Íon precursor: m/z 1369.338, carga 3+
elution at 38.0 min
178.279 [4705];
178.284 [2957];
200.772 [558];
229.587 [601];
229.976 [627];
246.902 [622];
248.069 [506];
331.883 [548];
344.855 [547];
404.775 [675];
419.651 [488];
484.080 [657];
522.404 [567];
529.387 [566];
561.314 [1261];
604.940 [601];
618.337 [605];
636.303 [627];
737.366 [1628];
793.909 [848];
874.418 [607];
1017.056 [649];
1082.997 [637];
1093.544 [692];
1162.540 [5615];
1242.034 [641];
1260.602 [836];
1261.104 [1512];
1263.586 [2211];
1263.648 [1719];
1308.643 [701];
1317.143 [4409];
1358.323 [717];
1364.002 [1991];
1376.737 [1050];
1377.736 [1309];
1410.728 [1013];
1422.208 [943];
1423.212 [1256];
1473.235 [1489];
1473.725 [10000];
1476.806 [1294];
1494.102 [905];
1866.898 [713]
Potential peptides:
#1 HAPAAIGPYSQGIIVNNM[Oxidation]FYSSGQIPLTPSGEM[Oxidation]VNGDIK (confidence 60%)
Peak identities: 1162.540 y11+, 1263.586 y12+, 1473.725 y14+, 737.366 y14++, 793.909 y15++, 561.314 b6+, 618.337 b7+, 1093.544 b11+, 1263.648 b13+, 1376.737 b14+, 1260.602 b24++, 1317.143 b25++, 1422.208 b27++, 1261.104 b24++ 13C, 1377.736 b14+ 13C

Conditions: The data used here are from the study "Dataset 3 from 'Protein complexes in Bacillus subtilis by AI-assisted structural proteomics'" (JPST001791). The material is from Bacillus subtilis subsp. subtilis str. 168. In-cell crosslinking mass spectrometry with the cleavable crosslinker DSSO was used to map protein-protein interactions in Bacillus subtilis. For this dataset the soluble proteome of crosslinked cells was separated by protein size exclusion chromatography into pools, each digested, with crosslinked peptides enriched and fractionated by cation exchange and peptide size exclusion chromatography before LC-MS; results were used to validate AlphaFold-Multimer models. The sample: strain: 168; material: cells, soluble proteome; treatment: in-cell crosslinking with DSSO; extract: crosslinked peptides enriched by cation exchange and size exclusion chromatography. The peptides result from digestion with trypsin. Instrument used: Orbitrap Fusion Lumos.